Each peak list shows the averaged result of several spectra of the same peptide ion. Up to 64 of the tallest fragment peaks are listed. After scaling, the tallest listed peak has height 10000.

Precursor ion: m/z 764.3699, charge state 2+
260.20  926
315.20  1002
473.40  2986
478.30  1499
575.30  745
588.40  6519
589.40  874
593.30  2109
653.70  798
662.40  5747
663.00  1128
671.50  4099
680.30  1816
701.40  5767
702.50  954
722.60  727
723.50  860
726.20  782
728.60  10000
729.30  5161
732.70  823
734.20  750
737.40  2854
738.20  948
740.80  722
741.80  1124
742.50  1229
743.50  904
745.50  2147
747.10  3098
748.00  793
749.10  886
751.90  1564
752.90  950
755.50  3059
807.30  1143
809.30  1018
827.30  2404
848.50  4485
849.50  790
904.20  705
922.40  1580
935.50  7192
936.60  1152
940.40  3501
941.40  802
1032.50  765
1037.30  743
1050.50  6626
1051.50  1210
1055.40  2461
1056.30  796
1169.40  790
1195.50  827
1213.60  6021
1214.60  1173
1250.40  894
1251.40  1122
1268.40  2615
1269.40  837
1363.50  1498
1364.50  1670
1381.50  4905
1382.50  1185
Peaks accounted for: y2 = 260.20 | y4 = 473.40 | y5 = 588.40 | y6 = 701.40 | y7 = 848.50 | y8 = 935.50 | y9 = 1050.50 | y10 = 1213.60 | y11(2+) = 671.50 | b3 = 315.20 | b4 = 478.30 | b5 = 593.30 | b6 = 680.30 | b7 = 827.30 | b8 = 940.40 | b9 = 1055.40 | b10 = 1169.40 | b11 = 1268.40 | b12 = 1381.50 | y9-18 = 1032.50 | b5-18 = 575.30 | b7-18 = 809.30 | b8-18 = 922.40 | b9-18 = 1037.30 | b12-17 = 1364.50 | parent-18(2+) = 755.50 | y5 M+1 = 589.40 | y6 M+1 = 702.50 | y7 M+1 = 849.50 | y8 M+1 = 936.60 | b8 M+1 = 941.40 | y9 M+1 = 1051.50 | b9 M+1 = 1056.30 | y10 M+1 = 1214.60 | b11 M+1 = 1269.40 | b12 M+1 = 1382.50
Candidate: GEQYDSFLDNVIK [0.99]
Formula: C68H102N16O24
Theoretical neutral mass: 1526.7253 Da
Share of listed intensity explained: 63%
Backbone bonds with an ion: 11 of 12
Source protein: NAD-dependent malic enzyme (mae2, P40375)
Order not shown by the fragments: G1-E2

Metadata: Organism: Schizosaccharomyces pombe. Note that fragmentation was by CID. Fragments were measured at unit resolution, so match them within 0.5 m/z.